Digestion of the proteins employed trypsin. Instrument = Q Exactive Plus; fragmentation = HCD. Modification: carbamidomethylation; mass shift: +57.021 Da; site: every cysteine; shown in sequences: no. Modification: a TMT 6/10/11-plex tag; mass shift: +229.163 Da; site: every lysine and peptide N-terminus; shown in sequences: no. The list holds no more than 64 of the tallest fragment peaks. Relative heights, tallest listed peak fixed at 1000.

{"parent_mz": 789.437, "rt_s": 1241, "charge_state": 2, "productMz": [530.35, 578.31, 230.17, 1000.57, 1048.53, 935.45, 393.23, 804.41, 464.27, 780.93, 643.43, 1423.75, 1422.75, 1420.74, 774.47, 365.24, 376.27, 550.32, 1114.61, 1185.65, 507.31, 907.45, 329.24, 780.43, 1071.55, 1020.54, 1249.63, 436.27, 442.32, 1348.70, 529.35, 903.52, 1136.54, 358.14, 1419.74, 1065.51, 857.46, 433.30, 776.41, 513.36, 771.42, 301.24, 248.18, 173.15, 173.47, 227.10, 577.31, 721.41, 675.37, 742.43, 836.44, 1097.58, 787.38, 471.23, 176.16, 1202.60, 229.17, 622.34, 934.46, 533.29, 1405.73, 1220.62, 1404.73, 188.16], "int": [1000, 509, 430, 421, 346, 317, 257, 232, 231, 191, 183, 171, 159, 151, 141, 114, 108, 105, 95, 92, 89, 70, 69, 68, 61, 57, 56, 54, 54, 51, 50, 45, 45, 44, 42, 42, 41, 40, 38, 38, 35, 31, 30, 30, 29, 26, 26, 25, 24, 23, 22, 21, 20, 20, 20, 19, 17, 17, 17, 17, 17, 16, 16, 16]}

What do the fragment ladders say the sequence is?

The precursor ion at m/z 789.437 carries charge 2+, so its neutral mass is 1576.859 Da.

The y ladder begins at 19.018 (water plus a proton) and is read from the C-terminus:
y1 376.27: +357.25 = K(+229.16)
y2 433.30: +57.03 = G
y3 530.35: +97.05 = P
y4 643.43: +113.08 = L/I
y5 774.47: +131.04 = M
y6 903.52: +129.05 = E
y7 1000.57: +97.05 = P
y8 1114.61: +114.04 = N
y9 1185.65: +71.04 = A
Going from the last y ion to the whole peptide (MH+): 392.22 = Y with the terminal +229.16

The b-ion series, read from the N-terminus, with a start of 1.007 (one proton):
b1 393.23: +392.22 = Y with the terminal +229.16
b2 464.27: +71.04 = A
b3 578.31: +114.04 = N
b4 675.37: +97.06 = P
b5 804.41: +129.04 = E
b6 935.45: +131.04 = M
b7 1048.53: +113.08 = L/I
b9 1202.60: +154.07 = possibly G + P
Step from the final b ion to the whole peptide (MH+ - H2O): 357.26 = K(+229.16)

Peptide: YANPEMLPGK | calculated mass: 1576.869 Da. The ladders do not distinguish L from I.

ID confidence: almost certain, 99%
Assignments: 227.10 (internal PE), 230.17 (whole tag), 358.14 (internal PEM), 365.24 (a1), 376.27 (y1), 393.23 (b1), 433.30 (y2), 436.27 (a2), 464.27 (b2), 471.23 (internal PEML), 530.35 (y3), 550.32 (a3), 578.31 (b3), 643.43 (y4), 675.37 (b4), 774.47 (y5), 776.41 (a5), 780.43 (precursor-H2O 2+), 780.93 (precursor-NH3 2+), 787.38 (b5-NH3), 804.41 (b5), 903.52 (y6), 907.45 (a6), 935.45 (b6), 1000.57 (y7), 1020.54 (a7), 1048.53 (b7), 1097.58 (y8-NH3), 1114.61 (y8), 1185.65 (y9), 1202.60 (b9)